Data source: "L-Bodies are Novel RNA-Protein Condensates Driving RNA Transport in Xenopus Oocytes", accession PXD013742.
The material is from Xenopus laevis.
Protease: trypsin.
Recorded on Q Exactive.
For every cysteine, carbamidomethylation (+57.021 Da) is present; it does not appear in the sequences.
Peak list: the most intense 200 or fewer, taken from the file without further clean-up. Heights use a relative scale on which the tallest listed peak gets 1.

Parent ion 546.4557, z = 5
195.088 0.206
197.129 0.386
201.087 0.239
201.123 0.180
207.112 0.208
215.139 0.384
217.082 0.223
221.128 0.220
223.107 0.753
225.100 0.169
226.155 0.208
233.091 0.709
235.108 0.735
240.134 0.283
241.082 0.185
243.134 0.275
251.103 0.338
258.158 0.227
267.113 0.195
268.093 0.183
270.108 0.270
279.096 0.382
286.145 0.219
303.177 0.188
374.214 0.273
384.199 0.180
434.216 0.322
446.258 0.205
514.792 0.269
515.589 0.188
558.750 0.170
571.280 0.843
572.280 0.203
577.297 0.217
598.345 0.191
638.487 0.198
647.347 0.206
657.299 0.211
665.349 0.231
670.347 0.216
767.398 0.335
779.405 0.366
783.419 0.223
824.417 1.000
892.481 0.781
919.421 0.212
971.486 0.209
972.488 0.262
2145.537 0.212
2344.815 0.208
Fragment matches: 434.216 = y3 +CVR | 571.280 = y4 +H | 286.145 = y4²⁺ | 670.347 = y5 +V | 767.398 = y6 +P | 384.199 = y6²⁺ | 824.417 = y7 +G | 971.486 = y8 +F | 647.347 = y11²⁺ +KGH | 279.096 = b2 +YD | 251.103 = a2 | 572.280 = y4 isotope
Best hit: YDFTTGEELESYKGHFGPVHCVR - strong, 90%
Modified residues: only the fixed ones
Share of listed intensity explained: 29%
Bonds covered: 8 of 22
Order not fixed by the main ion series: Y1-D2, F3-Y12, K13-H15, C21-R23